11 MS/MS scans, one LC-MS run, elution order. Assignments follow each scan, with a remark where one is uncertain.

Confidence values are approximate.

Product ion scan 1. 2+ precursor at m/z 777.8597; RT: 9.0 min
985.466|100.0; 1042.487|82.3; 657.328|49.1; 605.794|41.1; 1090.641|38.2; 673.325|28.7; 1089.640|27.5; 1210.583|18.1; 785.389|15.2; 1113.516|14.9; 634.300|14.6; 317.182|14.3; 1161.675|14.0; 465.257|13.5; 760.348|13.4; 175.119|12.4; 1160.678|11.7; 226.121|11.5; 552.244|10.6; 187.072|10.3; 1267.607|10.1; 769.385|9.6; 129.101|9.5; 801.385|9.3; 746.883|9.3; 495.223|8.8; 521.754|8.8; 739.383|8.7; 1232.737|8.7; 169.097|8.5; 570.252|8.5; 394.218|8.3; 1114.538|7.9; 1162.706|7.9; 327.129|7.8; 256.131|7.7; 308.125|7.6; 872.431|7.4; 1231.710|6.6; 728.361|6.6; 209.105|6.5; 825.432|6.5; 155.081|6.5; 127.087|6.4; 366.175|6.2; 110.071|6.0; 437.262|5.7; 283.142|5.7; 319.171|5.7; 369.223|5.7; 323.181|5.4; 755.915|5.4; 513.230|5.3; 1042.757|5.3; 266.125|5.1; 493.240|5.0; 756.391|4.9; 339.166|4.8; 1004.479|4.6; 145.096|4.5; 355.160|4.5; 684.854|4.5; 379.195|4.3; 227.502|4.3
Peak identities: [(175.119, "y1"), (319.171, "y3"), (657.328, "y7"), (728.361, "y8"), (785.389, "y9"), (872.431, "y10"), (985.466, "y11"), (493.240, "y11++"), (1042.487, "y12"), (521.754, "y12++"), (1113.516, "y13"), (1210.583, "y14"), (605.794, "y14++"), (1267.607, "y15"), (634.300, "y15++"), (187.072, "b2"), (513.230, "b6"), (570.252, "b7"), (327.129, "b4-H2O"), (495.223, "b6-H2O"), (552.244, "b7-H2O"), (127.087, "int. GP-CO"), (155.081, "int. GP"), (169.097, "int. PA"), (283.142, "int. GPAG"), (339.166, "int. PAGP[Oxidation]")]
Sequence: GETGPAGP[Oxidation]SGAP[Oxidation]GPAGSR (likely)

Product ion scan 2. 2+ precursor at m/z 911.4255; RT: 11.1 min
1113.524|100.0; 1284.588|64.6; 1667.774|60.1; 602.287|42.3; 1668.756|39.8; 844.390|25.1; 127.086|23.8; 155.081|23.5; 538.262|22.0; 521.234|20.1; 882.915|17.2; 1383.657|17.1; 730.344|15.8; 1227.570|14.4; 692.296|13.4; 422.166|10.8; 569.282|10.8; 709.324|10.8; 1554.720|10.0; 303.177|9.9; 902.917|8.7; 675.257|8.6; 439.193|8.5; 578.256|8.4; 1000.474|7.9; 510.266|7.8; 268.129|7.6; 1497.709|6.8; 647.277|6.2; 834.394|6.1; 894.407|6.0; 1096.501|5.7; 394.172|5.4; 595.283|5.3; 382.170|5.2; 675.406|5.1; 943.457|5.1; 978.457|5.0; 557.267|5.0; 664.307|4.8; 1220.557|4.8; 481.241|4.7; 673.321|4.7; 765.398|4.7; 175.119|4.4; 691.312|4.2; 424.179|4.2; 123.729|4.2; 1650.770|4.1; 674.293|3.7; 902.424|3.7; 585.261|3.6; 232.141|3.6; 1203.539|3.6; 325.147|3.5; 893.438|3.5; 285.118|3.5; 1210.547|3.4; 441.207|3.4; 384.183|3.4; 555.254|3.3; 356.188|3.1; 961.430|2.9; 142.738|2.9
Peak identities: [(175.119, "y1"), (232.141, "y2"), (303.177, "y3"), (602.287, "y6"), (673.321, "y7"), (730.344, "y8"), (844.390, "y9"), (943.457, "y10"), (1000.474, "y11"), (1113.524, "y12"), (557.267, "y12++"), (1227.570, "y13"), (1284.588, "y14"), (1383.657, "y15"), (1497.709, "y16"), (1554.720, "y17"), (1667.774, "y18"), (834.394, "y18++"), (882.915, "y19++"), (155.081, "b2"), (268.129, "b3"), (325.147, "b4"), (439.193, "b5"), (538.262, "b6"), (595.283, "b7"), (709.324, "b8"), (978.457, "b11"), (1220.557, "b14"), (585.261, "y6-NH3"), (1096.501, "y12-NH3"), (1210.547, "y13-NH3"), (422.166, "b5-NH3"), (521.234, "b6-NH3"), (578.256, "b7-NH3"), (691.312, "b8-H2O"), (692.296, "b8-NH3"), (961.430, "b11-NH3"), (1203.539, "b14-NH3"), (127.086, "a2"), (510.266, "a6"), (902.424, "precursor-H2O++"), (902.917, "precursor-NH3++"), (285.118, "int. P[Oxidation]GN"), (382.170, "int. PP[Oxidation]GN"), (441.207, "int. P[Oxidation]GNVG"), (481.241, "int. PP[Oxidation]GNV"), (555.254, "int. P[Oxidation]GNVGN")]
Sequence: GPP[Oxidation]GNVGNP[Oxidation]GVNGAP[Oxidation]GEAGR (likely)

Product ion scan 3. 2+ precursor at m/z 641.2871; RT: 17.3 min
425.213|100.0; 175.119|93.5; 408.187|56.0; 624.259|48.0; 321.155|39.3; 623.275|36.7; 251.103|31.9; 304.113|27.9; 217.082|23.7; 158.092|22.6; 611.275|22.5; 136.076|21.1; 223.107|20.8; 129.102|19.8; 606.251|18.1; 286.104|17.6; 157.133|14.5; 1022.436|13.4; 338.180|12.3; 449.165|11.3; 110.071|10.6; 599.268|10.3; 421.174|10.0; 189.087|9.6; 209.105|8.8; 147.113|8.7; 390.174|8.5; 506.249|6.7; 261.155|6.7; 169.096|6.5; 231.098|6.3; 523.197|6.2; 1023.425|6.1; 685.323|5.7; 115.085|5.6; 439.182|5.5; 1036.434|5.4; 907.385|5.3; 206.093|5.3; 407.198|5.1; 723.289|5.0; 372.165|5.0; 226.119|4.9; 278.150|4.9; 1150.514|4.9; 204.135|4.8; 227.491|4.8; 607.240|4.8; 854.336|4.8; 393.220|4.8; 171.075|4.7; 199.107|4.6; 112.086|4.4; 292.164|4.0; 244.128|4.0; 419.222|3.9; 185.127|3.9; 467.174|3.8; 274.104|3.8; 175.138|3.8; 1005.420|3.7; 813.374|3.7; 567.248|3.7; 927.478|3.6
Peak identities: [(175.119, "y1"), (907.385, "y7"), (1036.434, "y8"), (567.248, "y9++"), (158.092, "y1-NH3"), (112.086, "immonium R-NH3")]
Sequence: FPESC[Carbamidomethyl]QEEVR selected as M+1 (toss-up)

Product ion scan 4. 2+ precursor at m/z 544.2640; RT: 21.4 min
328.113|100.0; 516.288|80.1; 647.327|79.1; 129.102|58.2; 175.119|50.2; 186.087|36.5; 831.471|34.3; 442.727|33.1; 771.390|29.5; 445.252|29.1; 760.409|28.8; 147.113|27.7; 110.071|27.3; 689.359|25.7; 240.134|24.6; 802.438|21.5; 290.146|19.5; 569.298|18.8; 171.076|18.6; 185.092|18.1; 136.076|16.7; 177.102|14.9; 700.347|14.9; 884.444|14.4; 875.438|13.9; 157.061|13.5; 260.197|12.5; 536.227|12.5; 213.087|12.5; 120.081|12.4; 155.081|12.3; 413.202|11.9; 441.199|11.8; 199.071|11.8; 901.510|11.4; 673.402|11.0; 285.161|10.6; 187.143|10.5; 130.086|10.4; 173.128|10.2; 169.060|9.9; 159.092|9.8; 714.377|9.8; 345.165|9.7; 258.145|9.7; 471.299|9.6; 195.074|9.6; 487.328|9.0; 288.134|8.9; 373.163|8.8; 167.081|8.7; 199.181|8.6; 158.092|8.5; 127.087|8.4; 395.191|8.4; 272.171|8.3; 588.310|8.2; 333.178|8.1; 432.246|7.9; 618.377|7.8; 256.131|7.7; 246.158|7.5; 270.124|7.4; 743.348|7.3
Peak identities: [(175.119, "y1"), (246.158, "y2"), (445.252, "y4"), (516.288, "y5"), (647.327, "y6"), (760.409, "y7"), (875.438, "y8"), (213.087, "b2"), (328.113, "b3"), (441.199, "b4"), (158.092, "y1-NH3"), (195.074, "b2-H2O"), (185.092, "a2"), (413.202, "a4")]
Sequence: [Delta:H(2)C(2)]-EGDLMAAQAR (very likely)

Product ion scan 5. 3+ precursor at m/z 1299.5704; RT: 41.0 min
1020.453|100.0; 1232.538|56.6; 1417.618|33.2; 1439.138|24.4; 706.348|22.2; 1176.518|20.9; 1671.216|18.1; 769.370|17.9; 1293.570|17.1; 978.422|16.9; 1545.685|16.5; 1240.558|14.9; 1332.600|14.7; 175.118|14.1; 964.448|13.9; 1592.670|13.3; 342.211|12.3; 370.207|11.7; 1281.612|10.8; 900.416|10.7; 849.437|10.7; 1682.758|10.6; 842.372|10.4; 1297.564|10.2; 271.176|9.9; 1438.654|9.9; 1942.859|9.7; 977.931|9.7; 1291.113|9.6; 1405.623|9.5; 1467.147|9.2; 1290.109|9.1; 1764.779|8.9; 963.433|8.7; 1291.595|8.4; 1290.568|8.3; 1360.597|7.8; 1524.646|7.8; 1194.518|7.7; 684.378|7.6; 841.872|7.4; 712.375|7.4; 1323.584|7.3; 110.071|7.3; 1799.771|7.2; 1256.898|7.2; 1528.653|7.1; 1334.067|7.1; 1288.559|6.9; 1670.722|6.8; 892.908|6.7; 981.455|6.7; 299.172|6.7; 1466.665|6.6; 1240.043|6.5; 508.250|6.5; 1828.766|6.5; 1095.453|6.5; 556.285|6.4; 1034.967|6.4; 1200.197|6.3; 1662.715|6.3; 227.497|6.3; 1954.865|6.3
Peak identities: [(175.118, "y1"), (508.250, "y4"), (706.348, "y6"), (963.433, "y8"), (1020.453, "y9"), (1232.538, "y11"), (1360.597, "y13"), (1417.618, "y14"), (1545.685, "y15"), (1682.758, "y16"), (841.872, "y16++"), (1954.865, "y19"), (977.931, "y19++"), (1592.670, "y29++"), (1670.722, "y31++"), (299.172, "b4"), (370.207, "b5"), (556.285, "b6"), (712.375, "b8"), (849.437, "b9"), (964.448, "b10"), (1828.766, "b17"), (1240.043, "b23++"), (1332.600, "b26++"), (1438.654, "b28++"), (1467.147, "b29++"), (1528.653, "y15-NH3"), (1288.559, "b25-NH3++"), (1323.584, "b26-H2O++"), (271.176, "a4"), (342.211, "a5"), (1293.570, "precursor-NH3+++"), (110.071, "immonium H"), (842.372, "y16++ isotope"), (1671.216, "y31++ isotope")]
Sequence: GAGLAWGVHDC[Carbamidomethyl]QSC[Carbamidomethyl]SELLGNTHQGGAPDGPC[Carbamidomethyl]PTGFER selected as M+1 (toss-up); alternatively GAGLAWGVHDC[Carbamidomethyl]QSC[Carbamidomethyl]SELLGN[Deamidated]THQGGAPDGPC[Carbamidomethyl]PTGFER (long shot)
Deamidation and a 13C precursor both add about 1 Da.

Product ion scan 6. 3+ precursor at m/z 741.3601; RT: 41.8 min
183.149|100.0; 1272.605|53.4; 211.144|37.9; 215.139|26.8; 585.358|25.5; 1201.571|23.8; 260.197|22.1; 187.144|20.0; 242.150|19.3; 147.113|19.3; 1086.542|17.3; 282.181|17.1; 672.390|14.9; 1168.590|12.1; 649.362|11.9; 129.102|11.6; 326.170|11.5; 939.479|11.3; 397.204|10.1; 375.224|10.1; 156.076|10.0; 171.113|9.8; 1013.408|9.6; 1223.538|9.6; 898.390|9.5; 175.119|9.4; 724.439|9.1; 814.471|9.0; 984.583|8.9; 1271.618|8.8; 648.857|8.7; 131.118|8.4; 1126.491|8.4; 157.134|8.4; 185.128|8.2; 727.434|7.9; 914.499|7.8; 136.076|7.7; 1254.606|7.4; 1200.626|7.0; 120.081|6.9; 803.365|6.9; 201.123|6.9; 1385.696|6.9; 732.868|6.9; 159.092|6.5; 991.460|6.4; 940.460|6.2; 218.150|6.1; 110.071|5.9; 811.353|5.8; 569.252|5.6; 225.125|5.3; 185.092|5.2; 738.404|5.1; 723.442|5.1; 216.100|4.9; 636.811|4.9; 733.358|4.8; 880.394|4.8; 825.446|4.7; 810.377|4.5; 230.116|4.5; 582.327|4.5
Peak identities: [(147.113, "y1"), (218.150, "y2"), (242.150, "b2"), (129.102, "y1-H2O"), (201.123, "y2-NH3"), (225.125, "b2-NH3"), (136.076, "immonium Y"), (159.092, "immonium W")]
Sequence: LQPTWN[Deamidated]DLADKYNSLEDAK (long shot); alternatively LQPTWNDLADKYNSLEDAK selected as M+1 (long shot); alternatively LQPTWNDLADKYN[Deamidated]SLEDAK (long shot)

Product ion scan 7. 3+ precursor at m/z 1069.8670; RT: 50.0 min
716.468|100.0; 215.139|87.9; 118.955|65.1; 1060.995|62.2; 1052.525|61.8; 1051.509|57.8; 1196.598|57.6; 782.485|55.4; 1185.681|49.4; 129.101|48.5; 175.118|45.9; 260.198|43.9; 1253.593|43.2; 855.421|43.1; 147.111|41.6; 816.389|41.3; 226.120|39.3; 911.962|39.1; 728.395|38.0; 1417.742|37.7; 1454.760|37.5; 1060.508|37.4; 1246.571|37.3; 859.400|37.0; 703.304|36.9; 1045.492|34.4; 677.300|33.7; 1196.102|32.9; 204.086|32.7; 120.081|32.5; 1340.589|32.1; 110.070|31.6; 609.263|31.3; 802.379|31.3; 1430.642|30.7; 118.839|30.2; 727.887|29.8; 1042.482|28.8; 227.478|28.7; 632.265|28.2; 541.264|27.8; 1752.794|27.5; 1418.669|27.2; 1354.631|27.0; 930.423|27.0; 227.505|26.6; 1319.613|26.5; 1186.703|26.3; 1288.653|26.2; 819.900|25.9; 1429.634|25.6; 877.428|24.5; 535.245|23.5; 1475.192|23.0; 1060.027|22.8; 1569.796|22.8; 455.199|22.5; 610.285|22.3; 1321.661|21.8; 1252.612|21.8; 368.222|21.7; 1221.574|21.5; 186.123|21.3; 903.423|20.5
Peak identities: [(147.111, "y1"), (260.198, "y2"), (716.468, "y6"), (1185.681, "y10"), (1454.760, "y13"), (727.887, "y13++"), (1569.796, "y14"), (1196.102, "y22++"), (186.123, "b2"), (632.265, "b6"), (703.304, "b7"), (816.389, "b8"), (930.423, "b10"), (1253.593, "b12"), (1340.589, "b13"), (1752.794, "b17"), (129.101, "y1-H2O"), (110.070, "immonium H"), (120.081, "immonium F"), (1196.598, "y22++ isotope")]
Sequence: GKDEAMAIGGHWSPSLDGPDPEKDPFVLIK selected as M+1 (very likely)

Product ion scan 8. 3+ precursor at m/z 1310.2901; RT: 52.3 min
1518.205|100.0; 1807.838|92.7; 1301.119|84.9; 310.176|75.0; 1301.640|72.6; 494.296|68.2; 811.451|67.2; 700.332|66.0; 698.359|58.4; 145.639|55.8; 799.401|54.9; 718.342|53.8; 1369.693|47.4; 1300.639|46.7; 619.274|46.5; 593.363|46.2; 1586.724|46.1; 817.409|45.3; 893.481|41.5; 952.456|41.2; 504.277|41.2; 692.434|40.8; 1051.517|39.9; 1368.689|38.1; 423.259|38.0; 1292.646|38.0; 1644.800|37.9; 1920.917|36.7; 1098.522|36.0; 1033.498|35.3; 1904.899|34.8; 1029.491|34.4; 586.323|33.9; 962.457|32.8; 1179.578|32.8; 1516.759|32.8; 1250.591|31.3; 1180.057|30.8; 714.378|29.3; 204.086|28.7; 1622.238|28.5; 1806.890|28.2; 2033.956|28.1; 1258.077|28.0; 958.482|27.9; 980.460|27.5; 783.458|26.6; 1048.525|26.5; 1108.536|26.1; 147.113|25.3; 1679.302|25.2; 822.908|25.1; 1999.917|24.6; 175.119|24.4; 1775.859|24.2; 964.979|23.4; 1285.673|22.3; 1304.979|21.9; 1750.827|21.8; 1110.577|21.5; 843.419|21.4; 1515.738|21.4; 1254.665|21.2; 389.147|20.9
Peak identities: [(175.119, "y1"), (504.277, "y4"), (958.482, "y8"), (1515.738, "y13"), (1999.917, "y17"), (1258.077, "y21++"), (1518.205, "y25++"), (1586.724, "y26++"), (1622.238, "y27++"), (893.481, "b9"), (964.979, "b17++"), (843.419, "y7-H2O"), (698.359, "b13-H2O++")]
Sequence: LTASQALAHPFFEPFRDPEEETEAQQPLEDSLER selected as M+1 (very likely)

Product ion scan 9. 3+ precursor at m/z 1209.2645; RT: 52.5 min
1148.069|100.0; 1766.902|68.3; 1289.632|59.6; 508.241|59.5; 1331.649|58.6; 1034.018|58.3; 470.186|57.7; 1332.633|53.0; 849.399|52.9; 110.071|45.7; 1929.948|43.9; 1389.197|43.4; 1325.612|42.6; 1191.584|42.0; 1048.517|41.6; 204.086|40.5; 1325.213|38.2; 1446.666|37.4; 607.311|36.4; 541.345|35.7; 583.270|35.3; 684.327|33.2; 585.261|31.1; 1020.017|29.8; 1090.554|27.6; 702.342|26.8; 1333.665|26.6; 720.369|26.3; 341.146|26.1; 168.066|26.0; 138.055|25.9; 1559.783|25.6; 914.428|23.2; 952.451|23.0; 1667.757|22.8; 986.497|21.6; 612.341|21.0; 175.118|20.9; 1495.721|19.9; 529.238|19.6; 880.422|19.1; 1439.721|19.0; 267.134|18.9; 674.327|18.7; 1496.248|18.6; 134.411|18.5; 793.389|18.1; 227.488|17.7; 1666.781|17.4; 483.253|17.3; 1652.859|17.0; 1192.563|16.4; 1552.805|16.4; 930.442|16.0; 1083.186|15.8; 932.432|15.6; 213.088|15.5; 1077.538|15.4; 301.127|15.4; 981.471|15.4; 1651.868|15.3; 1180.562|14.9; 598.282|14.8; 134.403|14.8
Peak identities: [(267.134, "y2"), (849.399, "y7"), (1048.517, "y9"), (1331.649, "y12"), (1446.666, "y13"), (1559.783, "y14"), (930.442, "y16++"), (986.497, "b9"), (1439.721, "b13"), (720.369, "b13++"), (1552.805, "b14"), (1651.868, "b15"), (1766.902, "b16"), (1929.948, "b17"), (1034.018, "b18++"), (1090.554, "b19++"), (1148.069, "b20++"), (1289.632, "b23++"), (1389.197, "b25++"), (213.088, "int. DP"), (301.127, "int. YH"), (341.146, "int. PDQ"), (470.186, "int. PDQE"), (483.253, "int. PADAK"), (529.238, "int. DYHI"), (583.270, "int. PDQEI"), (110.071, "immonium H"), (1652.859, "b15 isotope")]
Sequence: LSGILEC[Carbamidomethyl]GRPQEVLVDYHIDPADAKPDQEITF (very likely)

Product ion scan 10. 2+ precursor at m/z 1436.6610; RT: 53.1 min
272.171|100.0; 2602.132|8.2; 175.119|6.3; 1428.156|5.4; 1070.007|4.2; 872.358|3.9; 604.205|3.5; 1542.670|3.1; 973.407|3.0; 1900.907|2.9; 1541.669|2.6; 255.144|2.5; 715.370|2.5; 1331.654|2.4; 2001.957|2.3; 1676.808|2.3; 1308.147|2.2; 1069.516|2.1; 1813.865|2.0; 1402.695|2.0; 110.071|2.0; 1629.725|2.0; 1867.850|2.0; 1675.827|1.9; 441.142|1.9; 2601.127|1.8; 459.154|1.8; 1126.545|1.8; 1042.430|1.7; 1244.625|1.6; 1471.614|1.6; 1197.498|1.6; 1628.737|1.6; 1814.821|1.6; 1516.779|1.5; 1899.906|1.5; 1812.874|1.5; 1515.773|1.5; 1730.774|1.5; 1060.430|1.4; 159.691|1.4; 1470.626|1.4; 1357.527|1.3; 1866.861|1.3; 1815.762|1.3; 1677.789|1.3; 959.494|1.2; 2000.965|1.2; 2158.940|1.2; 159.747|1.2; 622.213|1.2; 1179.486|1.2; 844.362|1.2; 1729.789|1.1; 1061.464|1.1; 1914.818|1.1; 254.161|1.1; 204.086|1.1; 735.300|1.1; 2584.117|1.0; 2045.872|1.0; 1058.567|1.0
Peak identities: [(175.119, "y1"), (272.171, "y2"), (715.370, "y7"), (959.494, "y9"), (1058.567, "y10"), (1244.625, "y12"), (1331.654, "y13"), (1402.695, "y14"), (1515.773, "y15"), (1675.827, "y16"), (1812.874, "y17"), (1899.906, "y18"), (2000.965, "y19"), (1069.516, "y20++"), (459.154, "b4"), (622.213, "b5"), (735.300, "b6"), (872.358, "b7"), (973.407, "b8"), (1060.430, "b9"), (1197.498, "b10"), (1357.527, "b11"), (1470.626, "b12"), (1541.669, "b13"), (2601.127, "b24"), (254.161, "y2-H2O"), (255.144, "y2-NH3"), (441.142, "b4-H2O"), (604.205, "b5-H2O"), (1042.430, "b9-H2O"), (1179.486, "b10-H2O"), (844.362, "a7"), (1428.156, "precursor-NH3++"), (110.071, "immonium H"), (1516.779, "y15 isotope"), (1542.670, "b13 isotope"), (1813.865, "y17 isotope"), (1900.907, "y18 isotope"), (2001.957, "y19 isotope")]
Sequence: C[Pyro-carbamidomethyl]DLSYLHTSHC[Carbamidomethyl]LASGEVMISALGDPR (likely)

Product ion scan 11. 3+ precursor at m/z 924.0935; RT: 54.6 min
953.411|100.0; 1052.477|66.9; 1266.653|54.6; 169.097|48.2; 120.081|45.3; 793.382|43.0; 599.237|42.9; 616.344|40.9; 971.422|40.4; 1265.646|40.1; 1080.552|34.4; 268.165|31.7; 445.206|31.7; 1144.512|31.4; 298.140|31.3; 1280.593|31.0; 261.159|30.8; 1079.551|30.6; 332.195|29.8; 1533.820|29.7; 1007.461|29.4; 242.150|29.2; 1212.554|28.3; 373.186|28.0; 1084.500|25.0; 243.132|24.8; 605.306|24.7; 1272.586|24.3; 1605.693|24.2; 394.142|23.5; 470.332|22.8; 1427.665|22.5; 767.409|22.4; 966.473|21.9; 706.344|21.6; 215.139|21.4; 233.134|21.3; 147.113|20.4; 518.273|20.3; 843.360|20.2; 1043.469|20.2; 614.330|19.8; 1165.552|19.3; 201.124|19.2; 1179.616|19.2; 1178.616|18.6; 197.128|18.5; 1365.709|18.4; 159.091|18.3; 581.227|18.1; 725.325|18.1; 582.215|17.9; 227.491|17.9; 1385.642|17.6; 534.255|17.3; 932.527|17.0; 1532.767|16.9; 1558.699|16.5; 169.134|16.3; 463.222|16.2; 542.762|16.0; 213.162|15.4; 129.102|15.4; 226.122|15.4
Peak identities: [(147.113, "y1"), (261.159, "y2"), (332.195, "y3"), (518.273, "y4"), (605.306, "y5"), (706.344, "y6"), (793.382, "y7"), (953.411, "y8"), (1052.477, "y9"), (1165.552, "y10"), (1280.593, "y11"), (1427.665, "y12"), (1558.699, "y13"), (599.237, "b7"), (843.360, "b9"), (971.422, "b10"), (1084.500, "b11"), (1212.554, "b12"), (1605.693, "b15"), (129.102, "y1-H2O"), (581.227, "b7-H2O"), (582.215, "b7-NH3"), (169.097, "int. AP"), (242.150, "int. QL"), (373.186, "int. PFQ"), (394.142, "int. MFD"), (614.330, "int. PFQLQ"), (120.081, "immonium F"), (159.091, "immonium W")]
Sequence: GPN[Deamidated]GNSAPFQLQMFDIVC[Carbamidomethyl]STSWANK (likely); alternatively GPNGN[Deamidated]SAPFQLQMFDIVC[Carbamidomethyl]STSWANK (long shot)
Localization is not certain.

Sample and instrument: The sample under study is from Bos taurus. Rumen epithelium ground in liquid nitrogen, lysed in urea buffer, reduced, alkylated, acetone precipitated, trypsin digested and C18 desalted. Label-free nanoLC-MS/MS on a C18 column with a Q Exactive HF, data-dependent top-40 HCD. Recorded for this sample: strain: Holstein; material: rumen epithelium. The proteins had been digested by trypsin. Tandem mass spectra were obtained on Q Exactive HF by means of HCD fragmentation.